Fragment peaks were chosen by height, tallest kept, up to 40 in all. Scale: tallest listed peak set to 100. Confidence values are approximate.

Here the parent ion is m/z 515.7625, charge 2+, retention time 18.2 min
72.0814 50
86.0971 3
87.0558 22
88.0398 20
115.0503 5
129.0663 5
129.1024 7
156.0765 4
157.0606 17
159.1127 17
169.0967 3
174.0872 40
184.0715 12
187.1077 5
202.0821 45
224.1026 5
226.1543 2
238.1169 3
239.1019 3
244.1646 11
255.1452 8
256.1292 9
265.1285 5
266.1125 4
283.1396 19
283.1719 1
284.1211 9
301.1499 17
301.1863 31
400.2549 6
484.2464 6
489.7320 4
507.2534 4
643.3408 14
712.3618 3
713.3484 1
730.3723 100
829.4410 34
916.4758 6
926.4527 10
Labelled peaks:
ion	m/z
imm. V	72.0814
a1	87.0558
y1-H2O	129.1024
int. SV-CO	159.1127
int. SV-H2O	169.0967
a2	174.0872
b2-H2O	184.0715
int. SV	187.1077
b2	202.0821
y2-H2O	226.1543
y2	244.1646
b3-H2O	283.1396
b3-NH3	284.1211
b3	301.1499
y3	301.1863
y4	400.2549
precursor-NH3²⁺	507.2534
y6	643.3408
y7-H2O	712.3618
y7-NH3	713.3484
y7	730.3723
y8	829.4410
y9	916.4758
Top candidate: NSVSENVGPK [99%]
Chemical formula: C42H71N13O17
Calculated monoisotopic mass: 1029.5091 Da
Bonds covered: 7 of 9
Protein: Aldehyde-alcohol dehydrogenase (GL50803_0093358, A8B3J7)
Residues: 445-454
Precursor neutral mass: 1029.510 Da

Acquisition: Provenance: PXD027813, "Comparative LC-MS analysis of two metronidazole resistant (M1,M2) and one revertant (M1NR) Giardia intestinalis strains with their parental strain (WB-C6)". Source organism: Giardia lamblia ATCC 50803. Recorded for this sample: material: trophozoite cells; medium: TYI-S-33; strain: WB-C6; genotype: parental, metronidazole sensitive. Enzyme: trypsin. Note that the data were acquired on Q Exactive Plus with HCD fragmentation.